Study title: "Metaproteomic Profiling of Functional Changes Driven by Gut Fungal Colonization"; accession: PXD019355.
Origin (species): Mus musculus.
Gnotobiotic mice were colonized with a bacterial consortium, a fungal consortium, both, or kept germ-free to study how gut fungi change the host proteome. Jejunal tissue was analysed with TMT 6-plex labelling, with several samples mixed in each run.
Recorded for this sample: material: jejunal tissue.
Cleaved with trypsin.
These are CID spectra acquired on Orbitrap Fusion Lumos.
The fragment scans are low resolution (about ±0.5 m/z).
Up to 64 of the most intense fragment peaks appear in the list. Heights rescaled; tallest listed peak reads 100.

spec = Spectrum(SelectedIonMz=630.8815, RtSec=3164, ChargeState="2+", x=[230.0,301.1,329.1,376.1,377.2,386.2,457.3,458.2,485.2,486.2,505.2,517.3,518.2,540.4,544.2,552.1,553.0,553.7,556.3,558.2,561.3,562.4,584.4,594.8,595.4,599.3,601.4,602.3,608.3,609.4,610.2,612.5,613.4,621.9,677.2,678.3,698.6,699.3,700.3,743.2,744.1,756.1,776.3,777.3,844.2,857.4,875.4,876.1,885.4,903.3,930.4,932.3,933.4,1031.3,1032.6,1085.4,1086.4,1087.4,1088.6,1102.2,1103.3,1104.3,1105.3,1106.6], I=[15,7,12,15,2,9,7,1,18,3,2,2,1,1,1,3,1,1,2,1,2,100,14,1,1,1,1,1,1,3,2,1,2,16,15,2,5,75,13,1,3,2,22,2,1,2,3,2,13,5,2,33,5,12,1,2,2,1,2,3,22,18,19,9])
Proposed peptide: [+229.1629]-VGVVDGEK[+229.1629] (prob. 0.99)
Modified residues: a TMT 6/10/11-plex tag on the N-terminus and a TMT 6/10/11-plex tag on K8
Monoisotopic mass: 1259.7491 Da
Mass error: -0.5 ppm
Share of listed intensity explained: 71%
Bond coverage: 6 of 7
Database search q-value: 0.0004
Source protein: Villin-1 (Vil1, Q62468)
Residues: 208-215
Cleavage: one end was not made by the enzyme
Peak annotations: 301.1 a(1), 329.1 b(1), 376.1 y(1), 377.2 y(1) isotope, 386.2 b(2), 457.3 a(3), 485.2 b(3), 486.2 b(3) isotope, 556.3 a(4), 562.4 y(3), 584.4 b(4), 621.9 parent-H2O++, 677.2 y(4), 678.3 y(4) isotope, 699.3 b(5), 700.3 b(5) isotope, 776.3 y(5), 777.3 y(5) isotope, 875.4 y(6), 885.4 b(7), 932.3 y(7), 933.4 y(7) isotope